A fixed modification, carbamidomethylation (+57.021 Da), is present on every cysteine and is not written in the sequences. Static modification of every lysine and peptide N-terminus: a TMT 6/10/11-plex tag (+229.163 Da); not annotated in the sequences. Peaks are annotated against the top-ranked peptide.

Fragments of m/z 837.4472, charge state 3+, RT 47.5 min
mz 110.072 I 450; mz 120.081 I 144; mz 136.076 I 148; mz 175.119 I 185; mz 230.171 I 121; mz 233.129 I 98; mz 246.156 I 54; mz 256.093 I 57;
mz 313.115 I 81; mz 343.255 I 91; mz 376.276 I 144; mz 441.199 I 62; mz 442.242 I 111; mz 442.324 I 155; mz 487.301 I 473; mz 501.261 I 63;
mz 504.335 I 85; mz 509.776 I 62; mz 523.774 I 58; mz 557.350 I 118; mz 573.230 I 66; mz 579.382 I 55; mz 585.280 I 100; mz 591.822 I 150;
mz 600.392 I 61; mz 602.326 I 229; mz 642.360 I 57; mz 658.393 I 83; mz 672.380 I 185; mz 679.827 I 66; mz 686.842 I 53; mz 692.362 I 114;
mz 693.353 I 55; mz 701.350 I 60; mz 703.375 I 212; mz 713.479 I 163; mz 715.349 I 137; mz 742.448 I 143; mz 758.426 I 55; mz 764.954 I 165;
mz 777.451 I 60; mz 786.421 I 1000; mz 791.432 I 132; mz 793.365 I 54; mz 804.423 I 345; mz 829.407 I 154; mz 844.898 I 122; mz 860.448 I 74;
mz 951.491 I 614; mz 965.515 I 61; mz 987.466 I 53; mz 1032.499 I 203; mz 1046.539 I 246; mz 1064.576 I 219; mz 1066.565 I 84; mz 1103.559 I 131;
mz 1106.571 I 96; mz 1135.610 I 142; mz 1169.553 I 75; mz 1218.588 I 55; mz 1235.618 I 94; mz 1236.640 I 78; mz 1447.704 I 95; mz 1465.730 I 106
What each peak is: 376.276 [y1]; 504.335 [y2]; 777.451 [y4]; 965.515 [y6]; 1066.565 [y7]; 579.382 [b3]; 742.448 [b4]; 591.822 [b8^2]; 600.392 [y3-17]; 441.199 [int(PIDD)]; 110.072 [H immonium]; 136.076 [Y immonium]; 230.171 [whole tag]
Match: VHLYPIDDVYTGMCLQK
Confidence: 0.98
Modifications: only the fixed ones
Chemical formula: C108[13C]8H182N24[15N]2O31S2
Precursor mass error: +3.3 ppm
Matched intensity: 18%
Backbone bonds with an ion: 8 of 16
Source protein: Hexosyltransferase (B3gnt2, A6JQ57)
Location: 326-342
Organism: Rattus norvegicus
Measured neutral mass: 2509.320 Da
Stretches of unproven order: V1-L3, P5-D8, V9-Y10, G12-M13, C14-L15

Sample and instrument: Species: Rattus norvegicus. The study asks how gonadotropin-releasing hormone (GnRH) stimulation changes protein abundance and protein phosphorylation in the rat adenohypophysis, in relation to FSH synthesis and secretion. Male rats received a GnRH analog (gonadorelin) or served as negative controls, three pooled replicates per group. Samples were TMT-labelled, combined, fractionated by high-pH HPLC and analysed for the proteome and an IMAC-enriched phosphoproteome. Recorded for this sample: material: adenohypophysis; multiplexed conditions: negative control and GnRH (gonadorelin) treated. For digestion, trypsin was used. Instrument and fragmentation method: Q Exactive HF, HCD.